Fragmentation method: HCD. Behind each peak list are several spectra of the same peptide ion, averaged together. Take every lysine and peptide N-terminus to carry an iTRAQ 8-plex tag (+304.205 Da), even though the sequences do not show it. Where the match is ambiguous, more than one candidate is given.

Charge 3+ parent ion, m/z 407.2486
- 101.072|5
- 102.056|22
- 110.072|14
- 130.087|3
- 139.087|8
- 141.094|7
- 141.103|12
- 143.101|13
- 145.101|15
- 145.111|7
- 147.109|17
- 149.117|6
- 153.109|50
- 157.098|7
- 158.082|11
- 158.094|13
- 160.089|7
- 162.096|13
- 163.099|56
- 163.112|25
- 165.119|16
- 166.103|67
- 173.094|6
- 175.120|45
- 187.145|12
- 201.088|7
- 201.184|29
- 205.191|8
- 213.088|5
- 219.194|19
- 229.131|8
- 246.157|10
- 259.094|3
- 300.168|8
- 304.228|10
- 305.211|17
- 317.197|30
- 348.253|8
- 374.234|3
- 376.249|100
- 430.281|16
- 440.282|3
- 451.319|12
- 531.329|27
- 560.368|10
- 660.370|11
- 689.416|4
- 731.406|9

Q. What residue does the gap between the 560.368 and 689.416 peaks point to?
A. For a gap of 129.048, the match is glutamate (E), with residue mass 129.043.

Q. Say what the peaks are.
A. 175.120 (y1), 246.157 (y2), 317.197 (y3), 430.281 (y4), 531.329 (y5), 660.370 (y6), 731.406 (y7), 376.249 (b1), 560.368 (b3), 689.416 (b4), 158.094 (y1-NH3), 229.131 (y2-NH3), 300.168 (y3-NH3), 348.253 (a1), 102.056 (immonium E), 305.211 (tag ion)

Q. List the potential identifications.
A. AIAETLAAR (prob. 99%)

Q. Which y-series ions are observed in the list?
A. y1, y2, y3, y4, y5, y6 and y7.